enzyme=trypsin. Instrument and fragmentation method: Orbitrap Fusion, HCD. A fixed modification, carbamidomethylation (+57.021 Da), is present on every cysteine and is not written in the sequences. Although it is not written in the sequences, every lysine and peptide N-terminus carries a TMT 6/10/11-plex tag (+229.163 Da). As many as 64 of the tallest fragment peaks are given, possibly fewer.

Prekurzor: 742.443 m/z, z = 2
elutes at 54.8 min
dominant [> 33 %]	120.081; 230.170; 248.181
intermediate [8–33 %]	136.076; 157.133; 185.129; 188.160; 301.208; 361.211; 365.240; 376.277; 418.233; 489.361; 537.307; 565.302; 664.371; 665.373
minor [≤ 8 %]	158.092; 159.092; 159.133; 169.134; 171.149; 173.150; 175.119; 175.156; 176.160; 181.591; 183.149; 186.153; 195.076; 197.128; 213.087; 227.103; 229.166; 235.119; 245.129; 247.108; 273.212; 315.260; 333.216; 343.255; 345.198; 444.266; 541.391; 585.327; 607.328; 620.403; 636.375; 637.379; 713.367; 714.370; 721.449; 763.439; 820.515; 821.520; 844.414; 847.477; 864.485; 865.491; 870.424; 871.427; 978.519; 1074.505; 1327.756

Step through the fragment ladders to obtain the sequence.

Converting the precursor at m/z 742.443 (2+) to neutral mass gives 1482.871 Da.

The y-ion series, read from the C-terminus, with a start of 19.018 (water plus a proton):
y1 376.277: +357.259 = K(+229.16)
y2 489.361: +113.084 = L/I
y3 620.403: +131.042 = M
y4 721.449: +101.046 = T
y5 820.515: +99.066 = V
What is left from the last y ion to MH+: 663.36 = a stretch that the mass alone does not identify

Stepping through the b ions from the N-terminus, beginning from a proton (1.007):
b1 361.211: +360.204 = M with the terminal +229.16
b2 418.233: +57.022 = G
b3 565.302: +147.069 = F
b4 664.371: +99.069 = V
b5 763.439: +99.068 = V
b6 864.485: +101.046 = T
The last b ion falls 601.38 short of MH+ minus water, which corresponds to a stretch that the mass alone does not identify

Matched to MGFVVTMLK, 1482.871 Da calc. Note that the steps do not separate L from I.

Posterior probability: 0.99
Explained peaks:
- F immonium, 120.081
- intact tag, 230.170
- a1, 333.216
- b1, 361.211
- y1, 376.277
- b2, 418.233
- y2, 489.361
- a3, 537.307
- b3, 565.302
- y3, 620.403
- a4, 636.375
- b4, 664.371
- y4, 721.449
- b5, 763.439
- y5, 820.515
- b6, 864.485